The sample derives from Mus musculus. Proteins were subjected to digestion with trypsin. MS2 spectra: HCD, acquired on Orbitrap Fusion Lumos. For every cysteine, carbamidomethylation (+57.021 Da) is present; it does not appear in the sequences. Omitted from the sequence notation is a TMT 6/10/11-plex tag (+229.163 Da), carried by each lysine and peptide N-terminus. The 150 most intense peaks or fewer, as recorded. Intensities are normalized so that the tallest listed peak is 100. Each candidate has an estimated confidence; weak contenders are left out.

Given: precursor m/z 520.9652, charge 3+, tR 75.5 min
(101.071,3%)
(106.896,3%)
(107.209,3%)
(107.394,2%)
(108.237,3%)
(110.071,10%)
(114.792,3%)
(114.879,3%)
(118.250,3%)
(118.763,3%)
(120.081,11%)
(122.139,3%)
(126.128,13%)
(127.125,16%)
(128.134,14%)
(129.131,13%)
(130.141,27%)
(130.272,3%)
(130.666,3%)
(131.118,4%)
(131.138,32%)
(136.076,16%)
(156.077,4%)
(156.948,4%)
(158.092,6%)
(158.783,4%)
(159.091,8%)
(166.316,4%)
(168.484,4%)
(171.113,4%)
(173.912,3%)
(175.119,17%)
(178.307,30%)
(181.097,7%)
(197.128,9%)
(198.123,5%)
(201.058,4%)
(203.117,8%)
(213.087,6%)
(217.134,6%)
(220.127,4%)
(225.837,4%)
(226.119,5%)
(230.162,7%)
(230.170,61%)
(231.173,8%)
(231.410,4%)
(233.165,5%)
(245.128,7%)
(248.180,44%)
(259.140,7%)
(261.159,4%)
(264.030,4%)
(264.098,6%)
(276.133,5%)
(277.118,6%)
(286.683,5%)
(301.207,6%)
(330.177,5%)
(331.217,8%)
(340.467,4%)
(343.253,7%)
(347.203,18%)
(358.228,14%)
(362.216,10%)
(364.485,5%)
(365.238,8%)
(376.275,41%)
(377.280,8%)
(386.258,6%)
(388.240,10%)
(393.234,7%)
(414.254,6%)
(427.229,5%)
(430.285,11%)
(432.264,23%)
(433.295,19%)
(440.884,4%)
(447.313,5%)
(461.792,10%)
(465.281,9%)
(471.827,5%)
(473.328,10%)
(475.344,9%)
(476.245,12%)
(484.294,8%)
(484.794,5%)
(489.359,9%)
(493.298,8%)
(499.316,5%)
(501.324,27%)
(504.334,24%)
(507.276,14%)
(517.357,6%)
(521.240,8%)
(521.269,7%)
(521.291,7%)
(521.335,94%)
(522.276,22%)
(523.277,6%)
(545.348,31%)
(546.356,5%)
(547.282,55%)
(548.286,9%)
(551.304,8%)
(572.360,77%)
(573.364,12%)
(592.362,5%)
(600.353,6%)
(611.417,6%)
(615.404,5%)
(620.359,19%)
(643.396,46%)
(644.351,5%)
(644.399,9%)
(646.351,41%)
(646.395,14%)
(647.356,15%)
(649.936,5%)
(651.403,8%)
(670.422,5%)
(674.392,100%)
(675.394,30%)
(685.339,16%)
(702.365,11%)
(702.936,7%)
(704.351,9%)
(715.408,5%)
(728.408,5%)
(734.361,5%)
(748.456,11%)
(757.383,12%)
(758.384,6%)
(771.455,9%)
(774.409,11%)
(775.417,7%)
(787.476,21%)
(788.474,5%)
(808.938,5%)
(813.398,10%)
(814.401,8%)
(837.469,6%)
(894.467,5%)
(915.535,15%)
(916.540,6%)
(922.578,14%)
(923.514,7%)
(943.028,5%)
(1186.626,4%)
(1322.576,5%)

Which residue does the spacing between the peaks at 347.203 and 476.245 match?
Measured gap 129.042 versus residue mass 129.043: a match to glutamate (E).

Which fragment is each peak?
[(175.119, "y1 +R"), (347.203, "y3 +AT"), (476.245, "y4 +E"), (547.282, "y5 +A"), (646.351, "y6 +V"), (774.409, "y7 +Q"), (331.217, "b1 +T"), (432.264, "b2 +T"), (545.348, "b3 +I"), (674.392, "b4 +E"), (787.476, "b5 +L"), (915.535, "b6 +Q"), (158.092, "y1-NH3"), (259.140, "y2-NH3"), (330.177, "y3-NH3"), (757.383, "y7-NH3"), (414.254, "b2-H2O"), (517.357, "a3"), (646.395, "a4"), (101.071, "Q immonium"), (230.170, "tag ion"), (126.128, "tag reporter"), (127.125, "tag reporter"), (128.134, "tag reporter"), (129.131, "tag reporter"), (130.141, "tag reporter"), (131.138, "tag reporter"), (231.173, "tag ion iso1"), (546.356, "b3 iso1"), (548.286, "y5 iso1"), (647.356, "y6 iso1"), (675.394, "b4 iso1"), (758.384, "y7-NH3 iso1"), (775.417, "y7 iso1"), (788.474, "b5 iso1"), (916.540, "b6 iso1")]

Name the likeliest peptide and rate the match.
* TTIELQVAEATR (99%)